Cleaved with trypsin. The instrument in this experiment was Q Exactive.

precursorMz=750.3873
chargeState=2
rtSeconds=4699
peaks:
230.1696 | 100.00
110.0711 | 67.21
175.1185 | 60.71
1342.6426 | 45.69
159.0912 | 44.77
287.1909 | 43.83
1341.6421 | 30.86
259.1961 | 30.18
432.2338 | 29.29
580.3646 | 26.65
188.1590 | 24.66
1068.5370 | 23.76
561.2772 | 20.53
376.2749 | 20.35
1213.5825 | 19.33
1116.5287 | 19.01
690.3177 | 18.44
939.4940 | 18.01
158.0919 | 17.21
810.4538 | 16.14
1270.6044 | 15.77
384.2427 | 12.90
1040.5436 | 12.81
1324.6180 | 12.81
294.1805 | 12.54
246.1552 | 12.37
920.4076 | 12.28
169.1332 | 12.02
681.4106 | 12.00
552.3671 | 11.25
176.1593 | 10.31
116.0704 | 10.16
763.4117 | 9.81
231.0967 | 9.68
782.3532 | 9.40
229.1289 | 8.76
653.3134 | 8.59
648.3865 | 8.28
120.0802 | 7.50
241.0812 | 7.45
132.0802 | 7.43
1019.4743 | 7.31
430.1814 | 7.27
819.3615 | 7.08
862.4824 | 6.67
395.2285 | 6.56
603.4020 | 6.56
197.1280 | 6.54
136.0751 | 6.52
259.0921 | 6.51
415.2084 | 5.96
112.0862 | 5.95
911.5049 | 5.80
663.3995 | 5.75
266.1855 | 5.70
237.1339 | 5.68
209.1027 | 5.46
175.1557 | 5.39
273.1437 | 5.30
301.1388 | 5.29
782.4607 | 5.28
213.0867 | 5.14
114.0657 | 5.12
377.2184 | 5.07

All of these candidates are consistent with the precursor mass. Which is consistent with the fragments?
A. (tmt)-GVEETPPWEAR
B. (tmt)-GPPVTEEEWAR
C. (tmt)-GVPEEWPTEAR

Which one? B, (tmt)-GPPVTEEEWAR.

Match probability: 99%
Peaks accounted for: 112.0862 is R-NH3 immonium, 158.0919 is y1-NH3, 159.0912 is W immonium, 169.1332 is int. PV-CO, 175.1185 is y1, 197.1280 is int. PV, 213.0867 is int. TE-H2O, 229.1289 is y2-NH3, 230.1696 is intact tag, 231.0967 is int. TE, 241.0812 is int. EE-H2O, 246.1552 is y2, 259.0921 is int. EE, 259.1961 is a1, 287.1909 is b1, 294.1805 is int. PPV, 384.2427 is b2, 395.2285 is int. PPVT, 415.2084 is y3-NH3, 432.2338 is y3, 552.3671 is a4, 561.2772 is y4, 580.3646 is b4, 653.3134 is int. PPVTEE, 663.3995 is b5-H2O, 681.4106 is b5, 690.3177 is y5, 782.4607 is a6, 810.4538 is b6, 819.3615 is y6, 911.5049 is a7, 920.4076 is y7, 939.4940 is b7, 1019.4743 is y8, 1040.5436 is a8, 1068.5370 is b8, 1116.5287 is y9, 1213.5825 is y10